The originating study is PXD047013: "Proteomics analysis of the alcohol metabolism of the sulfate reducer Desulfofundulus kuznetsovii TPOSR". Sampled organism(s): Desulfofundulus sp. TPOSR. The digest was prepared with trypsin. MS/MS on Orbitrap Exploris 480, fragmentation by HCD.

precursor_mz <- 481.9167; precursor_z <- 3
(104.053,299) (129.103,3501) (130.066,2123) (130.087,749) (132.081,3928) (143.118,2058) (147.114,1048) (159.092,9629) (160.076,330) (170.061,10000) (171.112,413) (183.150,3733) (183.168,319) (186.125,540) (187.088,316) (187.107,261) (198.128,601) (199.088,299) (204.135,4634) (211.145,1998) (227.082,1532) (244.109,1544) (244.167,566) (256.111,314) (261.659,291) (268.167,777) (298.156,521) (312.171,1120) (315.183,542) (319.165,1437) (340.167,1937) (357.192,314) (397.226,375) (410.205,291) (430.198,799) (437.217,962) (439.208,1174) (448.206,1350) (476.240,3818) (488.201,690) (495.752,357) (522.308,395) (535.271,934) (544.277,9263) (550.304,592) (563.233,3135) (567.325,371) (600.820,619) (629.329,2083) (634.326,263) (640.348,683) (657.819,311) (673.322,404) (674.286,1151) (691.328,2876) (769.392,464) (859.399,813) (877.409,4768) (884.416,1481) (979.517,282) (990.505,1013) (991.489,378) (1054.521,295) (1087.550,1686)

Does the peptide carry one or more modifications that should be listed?
Yes. To report: deamidation on N10.

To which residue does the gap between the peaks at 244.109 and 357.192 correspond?
The distance between the peaks is 113.083, which fits the residue mass of leucine or isoleucine (L/I), 113.084.

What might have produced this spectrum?
1) WGLPIWKDEN(+0.98)GK [0.99]

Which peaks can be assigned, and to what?
147.114 (y1); 204.135 (y2); 319.165 (y3); 448.206 (y4); 563.233 (y5); 691.328 (y6); 877.409 (y7); 439.208 (y7++); 495.752 (y8++); 1087.550 (y9); 544.277 (y9++); 600.820 (y10++); 629.329 (y11++); 244.109 (b2); 357.192 (b3); 567.325 (b5); 129.103 (y1-H2O); 130.087 (y1-NH3); 186.125 (y2-H2O); 187.107 (y2-NH3); 430.198 (y4-H2O); 673.322 (y6-H2O); 859.399 (y7-H2O); 535.271 (y9-H2O++); 979.517 (b8-NH3); 476.240 (p-NH3+++); 143.118 (int GL-CO); 171.112 (int GL); 183.150 (int LP-CO); 211.145 (int LP); 268.167 (int GLP); 315.183 (int WK); 397.226 (int PIW); 488.201 (int KDEN(+0.98)); 640.348 (int PIWKD); 769.392 (int PIWKDE); 159.092 (W immonium)

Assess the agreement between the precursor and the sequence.
The calculated value is m/z 481.9137, and the resulting error is +6.1 ppm.

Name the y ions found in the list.
y1, y2, y3, y4, y5, y6, y7, y8, y9, y10 and y11.

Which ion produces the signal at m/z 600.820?
The peak at m/z 600.820 is assigned to y10++, which represents the last 10 residues (LPIWKDENGK), charge 2+.

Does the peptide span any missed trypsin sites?
missed=1; after K7.